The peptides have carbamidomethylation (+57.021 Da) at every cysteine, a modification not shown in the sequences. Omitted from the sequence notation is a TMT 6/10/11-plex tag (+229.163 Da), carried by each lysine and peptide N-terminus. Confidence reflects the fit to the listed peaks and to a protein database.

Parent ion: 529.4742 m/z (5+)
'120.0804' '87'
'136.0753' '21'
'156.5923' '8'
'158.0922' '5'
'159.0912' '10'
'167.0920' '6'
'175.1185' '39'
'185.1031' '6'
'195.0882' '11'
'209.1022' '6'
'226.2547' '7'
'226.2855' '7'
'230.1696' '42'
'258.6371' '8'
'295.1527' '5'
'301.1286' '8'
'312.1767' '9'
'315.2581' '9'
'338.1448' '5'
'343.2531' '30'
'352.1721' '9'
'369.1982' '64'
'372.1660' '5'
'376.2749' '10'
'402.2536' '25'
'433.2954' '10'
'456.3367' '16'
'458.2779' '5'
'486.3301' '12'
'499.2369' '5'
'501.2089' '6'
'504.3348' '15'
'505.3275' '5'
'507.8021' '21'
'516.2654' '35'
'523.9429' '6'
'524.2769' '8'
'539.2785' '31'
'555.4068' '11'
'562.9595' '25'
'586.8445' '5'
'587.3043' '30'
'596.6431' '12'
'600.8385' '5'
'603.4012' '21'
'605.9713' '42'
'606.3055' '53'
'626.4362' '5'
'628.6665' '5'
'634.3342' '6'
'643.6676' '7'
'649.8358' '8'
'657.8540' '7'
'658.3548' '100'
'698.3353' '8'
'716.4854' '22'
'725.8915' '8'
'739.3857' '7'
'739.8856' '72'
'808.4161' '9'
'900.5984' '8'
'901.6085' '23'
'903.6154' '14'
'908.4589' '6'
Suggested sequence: SEKPNWDYHAEIQAFGHR (99%)
Mods: only the fixed ones | Formula: C114[13C]8H177N31[15N]2O33 | Monoisotopic mass: 2642.3396 Da | Precursor mass error: -1.9 ppm | Matched intensity: 74% | Protein match: Large ribosomal subunit protein mL44 (MRPL44, Q9H9J2) | Protein positions: 61-78
Peaks accounted for:
| m/z | ion |
|---|---|
| 120.0804 | immonium F |
| 136.0753 | immonium Y |
| 156.5923 | y2(2+) |
| 158.0922 | y1-17 |
| 159.0912 | immonium W |
| 167.0920 | internal-GH-28 |
| 175.1185 | y1 |
| 185.1031 | y3(2+) |
| 195.0882 | internal-GH |
| 209.1022 | internal-HA |
| 230.1696 | cleaved tag |
| 258.6371 | y4(2+) |
| 295.1527 | y2-17 |
| 301.1286 | internal-NW |
| 312.1767 | y2 |
| 338.1448 | internal-HAE |
| 352.1721 | y3-17 |
| 369.1982 | y3 |
| 372.1660 | internal-YHA |
| 402.2536 | b3(2+) |
| 499.2369 | y4-17 |
| 501.2089 | internal-YHAE |
| 507.8021 | b5(2+) |
| 516.2654 | y4 |
| 539.2785 | b9(3+) |
| 562.9595 | b10(3+) |
| 587.3043 | y5 |
| 600.8385 | b6(2+) |
| 605.9713 | b11(3+) |
| 606.3055 | b11(3+)+i |
| 643.6676 | b12(3+) |
| 649.8358 | b7-17(2+) |
| 658.3548 | b7(2+) |
| 698.3353 | y6-17 |
| 739.8856 | b8(2+) |
| 808.4161 | b9(2+) |
| 908.4589 | b11(2+) |

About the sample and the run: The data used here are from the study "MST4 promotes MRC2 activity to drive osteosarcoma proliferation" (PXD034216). The biological material was derived from Homo sapiens. Conditions of this sample: strain: SaOS-2; material: osteosarcoma cells; tmt mix: MST4 overexpression and empty vector control, three replicates each. Peptides were produced with trypsin as the protease. Instrument: Orbitrap Fusion; fragmentation: HCD.